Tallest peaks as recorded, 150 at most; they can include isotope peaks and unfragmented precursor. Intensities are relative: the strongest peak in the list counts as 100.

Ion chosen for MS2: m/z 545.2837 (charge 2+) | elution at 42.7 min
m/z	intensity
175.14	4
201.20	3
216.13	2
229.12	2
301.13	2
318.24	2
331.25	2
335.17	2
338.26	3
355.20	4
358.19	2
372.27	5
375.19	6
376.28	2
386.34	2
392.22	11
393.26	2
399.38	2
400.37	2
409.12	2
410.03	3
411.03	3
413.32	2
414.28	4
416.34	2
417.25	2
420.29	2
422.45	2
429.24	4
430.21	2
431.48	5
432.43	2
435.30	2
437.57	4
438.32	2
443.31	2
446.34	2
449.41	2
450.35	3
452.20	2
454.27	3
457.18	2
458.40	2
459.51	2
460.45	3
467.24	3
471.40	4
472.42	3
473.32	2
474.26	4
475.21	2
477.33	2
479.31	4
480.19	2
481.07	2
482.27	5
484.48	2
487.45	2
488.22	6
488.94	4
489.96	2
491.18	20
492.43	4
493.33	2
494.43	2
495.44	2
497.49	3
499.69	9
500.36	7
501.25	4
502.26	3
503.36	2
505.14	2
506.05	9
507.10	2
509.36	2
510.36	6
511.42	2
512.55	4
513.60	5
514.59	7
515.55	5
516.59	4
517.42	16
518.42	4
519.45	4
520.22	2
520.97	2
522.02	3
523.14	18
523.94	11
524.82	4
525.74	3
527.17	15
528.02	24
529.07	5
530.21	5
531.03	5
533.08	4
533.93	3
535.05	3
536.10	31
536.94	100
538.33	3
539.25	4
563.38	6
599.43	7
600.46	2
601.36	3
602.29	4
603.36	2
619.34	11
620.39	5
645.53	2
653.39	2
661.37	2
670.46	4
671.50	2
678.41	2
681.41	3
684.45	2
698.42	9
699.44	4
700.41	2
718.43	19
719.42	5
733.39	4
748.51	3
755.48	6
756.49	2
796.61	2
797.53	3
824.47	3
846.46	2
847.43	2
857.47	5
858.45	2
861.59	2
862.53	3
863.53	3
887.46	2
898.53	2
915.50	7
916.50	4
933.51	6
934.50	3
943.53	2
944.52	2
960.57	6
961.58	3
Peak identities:
175.14 y1 +R
335.17 y2 +C(cam)
392.22 y3 +G
491.18 y4 +V
619.34 y5 +Q
718.43 y6 +V
372.27 b3 +NTR
471.40 b4 +V
599.43 b5 +Q
698.42 b6 +V
755.48 b7 +G
915.50 b8 +C(cam)
375.19 y3-17
474.26 y4-17
602.29 y5-17
857.47 y7-17
355.20 b3-17
454.27 b4-17
681.41 b6-17
536.10 precursor-18^2
376.28 y3-17 isotope
393.26 y3 isotope
600.46 b5 isotope
620.39 y5 isotope
699.44 b6 isotope
719.42 y6 isotope
756.49 b7 isotope
858.45 y7-17 isotope
916.50 b8 isotope
Best candidate: NTRVQVGC(cam)R
ID confidence: 99%
Modifications: carbamidomethylation on C8 | Elemental formula: C42H76N18O14S | Monoisotopic mass: 1088.5509 Da | Matched intensity: 27% | Cleavages seen: 6 of 8 | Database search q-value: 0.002 | Observed mass: 1088.553 Da | Stretches of unproven order: N1-R3

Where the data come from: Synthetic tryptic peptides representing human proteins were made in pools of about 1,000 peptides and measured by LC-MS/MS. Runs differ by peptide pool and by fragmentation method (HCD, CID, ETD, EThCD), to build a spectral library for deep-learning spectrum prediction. The sample: run type: standard; material: synthetic tryptic peptide pool. Instrument = Orbitrap Fusion ETD; fragmentation = CID. Low-resolution MS/MS; allow 0.5 m/z on fragment masses. Material: synthetic peptides.